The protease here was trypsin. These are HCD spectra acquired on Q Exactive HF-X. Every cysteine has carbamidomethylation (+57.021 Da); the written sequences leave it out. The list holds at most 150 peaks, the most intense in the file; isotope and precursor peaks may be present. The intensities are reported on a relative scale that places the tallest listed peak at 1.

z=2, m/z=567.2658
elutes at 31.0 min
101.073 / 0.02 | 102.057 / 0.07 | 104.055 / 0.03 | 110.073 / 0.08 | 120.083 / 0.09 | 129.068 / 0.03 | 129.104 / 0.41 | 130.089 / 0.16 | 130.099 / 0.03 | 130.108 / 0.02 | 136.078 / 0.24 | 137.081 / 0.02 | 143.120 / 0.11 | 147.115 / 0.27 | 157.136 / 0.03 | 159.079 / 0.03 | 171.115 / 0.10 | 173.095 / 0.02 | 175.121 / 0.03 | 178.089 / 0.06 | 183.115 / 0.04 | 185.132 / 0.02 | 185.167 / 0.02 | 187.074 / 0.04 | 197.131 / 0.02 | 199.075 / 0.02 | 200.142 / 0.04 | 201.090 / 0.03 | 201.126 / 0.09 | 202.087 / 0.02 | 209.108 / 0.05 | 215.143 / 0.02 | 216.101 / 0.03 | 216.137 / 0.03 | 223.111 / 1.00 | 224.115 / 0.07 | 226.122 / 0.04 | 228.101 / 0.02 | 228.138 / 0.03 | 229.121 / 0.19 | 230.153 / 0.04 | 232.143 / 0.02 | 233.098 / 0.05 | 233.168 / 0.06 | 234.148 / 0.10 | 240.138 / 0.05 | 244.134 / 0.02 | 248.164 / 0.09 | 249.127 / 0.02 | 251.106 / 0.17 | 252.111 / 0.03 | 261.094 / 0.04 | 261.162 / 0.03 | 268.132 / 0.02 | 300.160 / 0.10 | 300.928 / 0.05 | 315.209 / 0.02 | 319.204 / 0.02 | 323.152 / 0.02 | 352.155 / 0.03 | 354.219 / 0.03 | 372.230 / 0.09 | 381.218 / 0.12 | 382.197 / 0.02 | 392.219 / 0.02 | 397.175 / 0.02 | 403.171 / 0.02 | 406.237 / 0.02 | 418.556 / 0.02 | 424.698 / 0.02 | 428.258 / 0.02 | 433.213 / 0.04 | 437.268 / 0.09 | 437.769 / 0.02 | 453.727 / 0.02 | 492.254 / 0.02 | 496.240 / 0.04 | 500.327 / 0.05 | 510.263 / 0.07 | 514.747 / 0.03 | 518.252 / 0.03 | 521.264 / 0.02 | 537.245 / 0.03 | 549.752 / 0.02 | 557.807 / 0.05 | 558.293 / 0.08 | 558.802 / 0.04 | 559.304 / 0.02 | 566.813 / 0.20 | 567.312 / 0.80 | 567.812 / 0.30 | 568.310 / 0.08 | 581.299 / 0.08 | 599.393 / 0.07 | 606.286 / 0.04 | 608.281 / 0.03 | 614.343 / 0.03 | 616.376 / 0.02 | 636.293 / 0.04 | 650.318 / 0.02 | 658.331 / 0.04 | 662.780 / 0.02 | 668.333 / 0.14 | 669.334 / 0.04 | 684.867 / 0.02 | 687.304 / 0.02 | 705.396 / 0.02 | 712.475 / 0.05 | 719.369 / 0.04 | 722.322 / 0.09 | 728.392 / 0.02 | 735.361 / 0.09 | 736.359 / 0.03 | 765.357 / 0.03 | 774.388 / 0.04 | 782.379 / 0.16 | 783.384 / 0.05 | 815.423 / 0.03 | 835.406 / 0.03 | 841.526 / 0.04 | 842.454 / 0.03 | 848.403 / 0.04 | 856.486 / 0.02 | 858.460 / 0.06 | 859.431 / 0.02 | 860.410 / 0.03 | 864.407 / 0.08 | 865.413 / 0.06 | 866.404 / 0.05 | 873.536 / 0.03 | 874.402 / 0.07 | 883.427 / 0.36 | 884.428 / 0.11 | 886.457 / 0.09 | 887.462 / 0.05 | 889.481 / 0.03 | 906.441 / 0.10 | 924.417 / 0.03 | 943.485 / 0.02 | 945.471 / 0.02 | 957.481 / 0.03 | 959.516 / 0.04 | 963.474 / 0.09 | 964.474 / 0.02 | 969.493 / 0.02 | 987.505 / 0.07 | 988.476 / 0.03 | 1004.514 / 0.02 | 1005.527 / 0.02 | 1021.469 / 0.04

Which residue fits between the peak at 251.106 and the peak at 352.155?
Spacing 101.049 -> threonine (T), residue mass 101.048.

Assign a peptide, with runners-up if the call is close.
1) SYTNSAEFSK (prob. 0.99)

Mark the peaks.
a2 at 223.11, y1-H2O at 129.10, y8 at 883.43, y1 at 147.12, Imm-Y at 136.08, b2 at 251.11, y7 at 782.38, y1-NH3 at 130.09, y6 at 668.33, y3 at 381.22, y8 13C at 884.43, y2 at 234.15, Imm-F at 120.08, y5 at 581.30, a2 13C at 224.12, y4 at 510.26, Imm-E at 102.06, y8-NH3 at 866.40, y7 13C at 783.38, b2-H2O at 233.10, y6 13C at 669.33, y8-H2O++ at 433.21, b3 at 352.16, b2 13C at 252.11, internal SA at 159.08, internal TN at 216.10, y7-NH3 at 765.36, internal AE at 201.09, y9-H2O++ at 514.75, y2-H2O at 216.14, y1-H2O 13C at 130.11, Imm-Y 13C at 137.08, internal NS at 202.09, internal AE-CO at 173.10, y6-H2O at 650.32, y4-H2O at 492.25
Another precursor seems to contribute: IDALNANM[+15.9949]EK (2+), giving b2 at 229.12, b3 at 300.16, y4 at 537.25, y5 at 608.28, y6 at 722.32, y7 at 835.41, y9 at 1021.47